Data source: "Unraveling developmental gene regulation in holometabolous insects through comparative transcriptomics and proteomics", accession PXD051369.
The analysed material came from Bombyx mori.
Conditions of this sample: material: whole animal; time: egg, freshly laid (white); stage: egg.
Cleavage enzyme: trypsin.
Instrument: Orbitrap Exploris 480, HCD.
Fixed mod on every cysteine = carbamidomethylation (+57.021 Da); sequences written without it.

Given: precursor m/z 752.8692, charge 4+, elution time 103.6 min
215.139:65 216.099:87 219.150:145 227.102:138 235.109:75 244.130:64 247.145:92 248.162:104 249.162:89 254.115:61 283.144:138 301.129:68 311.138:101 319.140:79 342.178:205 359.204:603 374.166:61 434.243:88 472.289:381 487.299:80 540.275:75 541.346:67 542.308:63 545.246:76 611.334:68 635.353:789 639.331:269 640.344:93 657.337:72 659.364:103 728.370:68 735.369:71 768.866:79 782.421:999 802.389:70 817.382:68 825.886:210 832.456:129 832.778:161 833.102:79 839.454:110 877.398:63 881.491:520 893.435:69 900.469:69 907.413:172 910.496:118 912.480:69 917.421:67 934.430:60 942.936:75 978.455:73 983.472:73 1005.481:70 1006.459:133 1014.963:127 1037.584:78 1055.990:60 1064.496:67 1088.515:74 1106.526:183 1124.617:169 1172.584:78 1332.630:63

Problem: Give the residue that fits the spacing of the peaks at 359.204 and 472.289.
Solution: Here the gap is 113.085, a match for leucine or isoleucine (L/I) with its residue mass of 113.084.

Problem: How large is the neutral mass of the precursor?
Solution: 3007.448 Da. Working: subtract the proton mass 1.00728 from the m/z, then multiply by 4.

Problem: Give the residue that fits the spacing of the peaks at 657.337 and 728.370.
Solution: Gap of 71.033 observed, consistent with residue mass 71.037 for alanine (A).

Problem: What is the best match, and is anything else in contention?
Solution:
1) KYHLN[Deamidated]AYNTPEFGNYASGVVFYLPSR: 85%
2) KYHLNAYN[Deamidated]TPEFGNYASGVVFYLPSR: 10%

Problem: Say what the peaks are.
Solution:
| m/z | ion |
|---|---|
| 216.10 | internal NT |
| 219.15 | internal VF-CO |
| 227.10 | internal PE |
| 235.11 | internal AY |
| 244.13 | internal SGV |
| 247.15 | internal VF |
| 283.14 | internal FY-CO |
| 301.13 | internal YH |
| 311.14 | internal FY |
| 319.14 | internal FGN |
| 342.18 | y3-NH3 |
| 359.20 | y3 |
| 472.29 | y4 |
| 542.31 | b4 |
| 635.35 | y5 |
| 639.33 | b5-H2O |
| 657.34 | b5 |
| 728.37 | b6 |
| 768.87 | b13 2+ |
| 782.42 | y6 |
| 825.89 | b14 2+ |
| 881.49 | y7 |
| 907.41 | b15 2+ |
| 934.43 | b16-NH3 2+ |
| 942.94 | b16 2+ |
| 1005.48 | b8 |
| 1006.46 | b18-NH3 2+ |
| 1014.96 | b18 2+ |
| 1037.58 | y9 |
| 1055.99 | b19-NH3 2+ |
| 1064.50 | b19 2+ |
| 1088.52 | b9-H2O |
| 1106.53 | b9 |
| 1124.62 | y10 |
| 1332.63 | b11 |

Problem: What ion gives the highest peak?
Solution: It is y6 at m/z 782.421: the last 6 residues (FYLPSR), charge 1+.

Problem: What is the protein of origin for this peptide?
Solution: Apolipophorins (A0A8R2AHC4), residues 2128 to 2153 (shared; other genes: 2).